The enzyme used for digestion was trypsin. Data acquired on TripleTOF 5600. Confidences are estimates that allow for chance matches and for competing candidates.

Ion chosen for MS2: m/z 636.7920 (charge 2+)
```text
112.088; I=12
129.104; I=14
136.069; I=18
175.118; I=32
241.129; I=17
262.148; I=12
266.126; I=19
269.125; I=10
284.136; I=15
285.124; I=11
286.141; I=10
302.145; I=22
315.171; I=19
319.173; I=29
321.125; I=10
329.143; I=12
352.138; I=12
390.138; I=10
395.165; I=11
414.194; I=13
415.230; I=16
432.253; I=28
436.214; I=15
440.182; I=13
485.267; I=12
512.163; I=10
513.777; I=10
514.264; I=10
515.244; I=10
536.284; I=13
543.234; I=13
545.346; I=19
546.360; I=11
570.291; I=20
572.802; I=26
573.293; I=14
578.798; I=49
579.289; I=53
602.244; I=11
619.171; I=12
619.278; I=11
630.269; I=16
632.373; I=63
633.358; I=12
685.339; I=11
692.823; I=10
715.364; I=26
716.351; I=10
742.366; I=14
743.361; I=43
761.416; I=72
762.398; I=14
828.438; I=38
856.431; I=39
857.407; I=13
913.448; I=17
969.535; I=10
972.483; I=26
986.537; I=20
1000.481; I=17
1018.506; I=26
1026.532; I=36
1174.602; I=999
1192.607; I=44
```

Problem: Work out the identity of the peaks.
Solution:
ion	m/z
y1	175.118
y2	262.148
y3	319.173
y4	432.253
y5	545.346
y6	632.373
y7	761.416
b4	512.163
y3-17	302.145
y4-17	415.230
y9-98	986.537
b4-98	414.194
b5-98	543.234
b6-98	630.269
b7-98	743.361
b8-98	856.431
b9-98	913.448
b10-98	1000.481

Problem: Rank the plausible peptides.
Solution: MGS(ph)RESLLGSR
Certainty: very strong

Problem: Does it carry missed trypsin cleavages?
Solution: The count is 1, after R4.

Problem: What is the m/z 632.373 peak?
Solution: The ion observed at m/z 632.373 is y6. It represents the last 6 residues (SLLGSR), charge 1+.

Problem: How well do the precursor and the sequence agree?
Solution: The expected m/z is 636.7919, making the error +0.1 ppm.